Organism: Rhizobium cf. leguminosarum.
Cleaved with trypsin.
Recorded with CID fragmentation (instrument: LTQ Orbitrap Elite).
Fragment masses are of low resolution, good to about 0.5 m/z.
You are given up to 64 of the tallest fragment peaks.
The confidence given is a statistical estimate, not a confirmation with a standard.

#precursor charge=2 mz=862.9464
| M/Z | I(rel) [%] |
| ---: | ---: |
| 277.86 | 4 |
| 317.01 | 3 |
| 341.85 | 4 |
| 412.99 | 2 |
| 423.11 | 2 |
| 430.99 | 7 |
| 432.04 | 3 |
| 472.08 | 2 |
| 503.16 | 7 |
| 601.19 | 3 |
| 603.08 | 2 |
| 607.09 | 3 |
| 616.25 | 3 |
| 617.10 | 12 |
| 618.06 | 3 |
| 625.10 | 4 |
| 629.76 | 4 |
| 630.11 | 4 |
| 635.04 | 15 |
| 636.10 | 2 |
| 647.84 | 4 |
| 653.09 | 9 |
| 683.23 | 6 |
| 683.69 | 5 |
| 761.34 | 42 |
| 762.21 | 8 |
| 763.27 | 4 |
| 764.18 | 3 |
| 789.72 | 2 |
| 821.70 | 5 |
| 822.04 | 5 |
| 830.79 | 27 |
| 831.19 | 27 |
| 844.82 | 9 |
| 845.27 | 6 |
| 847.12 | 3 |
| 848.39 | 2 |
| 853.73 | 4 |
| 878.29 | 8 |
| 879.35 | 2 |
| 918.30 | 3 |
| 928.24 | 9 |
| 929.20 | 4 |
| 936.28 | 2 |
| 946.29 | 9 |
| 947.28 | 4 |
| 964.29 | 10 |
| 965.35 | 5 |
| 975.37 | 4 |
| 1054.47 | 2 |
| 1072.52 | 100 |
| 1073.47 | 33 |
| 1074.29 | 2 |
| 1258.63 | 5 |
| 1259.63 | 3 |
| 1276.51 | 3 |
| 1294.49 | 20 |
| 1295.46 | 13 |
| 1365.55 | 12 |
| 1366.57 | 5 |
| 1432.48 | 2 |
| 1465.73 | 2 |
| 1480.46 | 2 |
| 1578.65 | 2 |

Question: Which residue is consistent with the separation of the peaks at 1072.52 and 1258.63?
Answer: Between the peaks lies a gap of 186.11, matching tryptophan (W), for which the residue mass is 186.08.

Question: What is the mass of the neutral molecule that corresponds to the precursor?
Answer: Taking the proton mass 1.00728 off the m/z and then multiplying by 2 gives 1723.878 Da.

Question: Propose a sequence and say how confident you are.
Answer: EYSSWPTIPQLYIK, very high, 99%

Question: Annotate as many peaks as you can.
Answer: 1072.52 [y9]; 761.34 [y6]; 1073.47 [y9 iso1]; 635.04 [b5-H2O]; 964.29 [b8]; 946.29 [b8-H2O]; 653.09 [b5]; 762.21 [y6 iso1]; 1258.63 [y10]; 965.35 [b8 iso1]; 975.37 [y8]; 947.28 [b8-H2O iso1]; 625.10 [a5]; 629.76 [y10++]; 1259.63 [y10 iso1]; 1578.65 [b13]; 423.11 [y3]; 936.28 [a8]; 1054.47 [y9-H2O]; 1465.73 [b12]

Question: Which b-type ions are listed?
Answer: b5, b8, b12 and b13.

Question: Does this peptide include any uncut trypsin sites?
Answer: No missed cleavages.

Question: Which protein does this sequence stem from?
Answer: Glutaredoxin (grxD, A0A3S3W054, Rhizobium leguminosarum), residues 64 to 77 (shared; other genes: 1).

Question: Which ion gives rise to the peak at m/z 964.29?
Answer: That peak, m/z 964.29, is b8: the first 8 residues (EYSSWPTI), charge 1+.